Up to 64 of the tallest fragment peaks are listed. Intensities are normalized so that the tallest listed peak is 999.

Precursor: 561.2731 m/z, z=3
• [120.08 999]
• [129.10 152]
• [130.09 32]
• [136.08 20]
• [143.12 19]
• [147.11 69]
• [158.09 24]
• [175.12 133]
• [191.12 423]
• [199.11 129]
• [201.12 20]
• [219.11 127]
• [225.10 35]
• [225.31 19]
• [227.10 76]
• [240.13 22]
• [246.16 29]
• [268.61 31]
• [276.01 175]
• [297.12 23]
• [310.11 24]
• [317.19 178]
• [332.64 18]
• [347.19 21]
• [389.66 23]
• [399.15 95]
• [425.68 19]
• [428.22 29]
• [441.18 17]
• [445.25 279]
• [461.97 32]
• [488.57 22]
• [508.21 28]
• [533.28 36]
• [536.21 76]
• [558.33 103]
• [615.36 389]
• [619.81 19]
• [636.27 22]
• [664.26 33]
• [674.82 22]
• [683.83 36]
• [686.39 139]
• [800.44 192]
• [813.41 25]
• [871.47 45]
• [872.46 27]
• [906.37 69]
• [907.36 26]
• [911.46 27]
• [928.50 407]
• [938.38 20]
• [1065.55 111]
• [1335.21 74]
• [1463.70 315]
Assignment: FAPEGDHGANAGLQAAR [0.99]
Modifications: none
Formula: C71H108N24O24
Matched intensity: 80%
Cleavages seen: 13 of 16
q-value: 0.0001
Measured neutral mass: 1680.797 Da
Peaks accounted for:
120.08	imm(F)
158.09	y1-NH3
175.12	y1
191.12	a2
199.11	int(PE-CO)
219.11	b2
227.10	int(PE)
246.16	y2
310.11	int(GDH)
317.19	y3
399.15	int(PEGD)
428.22	y4-NH3
445.25	y4
488.57	y15+++
533.28	y11++
536.21	int(PEGDH)
558.33	y5
615.36	y6
674.82	y14-H2O++
683.83	y14++
686.39	y7
800.44	y8
871.47	y9
928.50	y10
1065.55	y11
1463.70	y15

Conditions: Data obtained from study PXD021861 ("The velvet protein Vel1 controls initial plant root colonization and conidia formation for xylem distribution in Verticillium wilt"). In terms of species, the sample is from Verticillium dahliae JR2. Sample details: strain: JR2; material: mycelium; medium: potato dextrose medium; time: 72 h growth; extract: GFP-Trap affinity pull-down. Digestion: trypsin. Instrument | Q Exactive HF. Peaks come from MaxQuant's processed lists, in which most multiply charged fragments are given as 1+.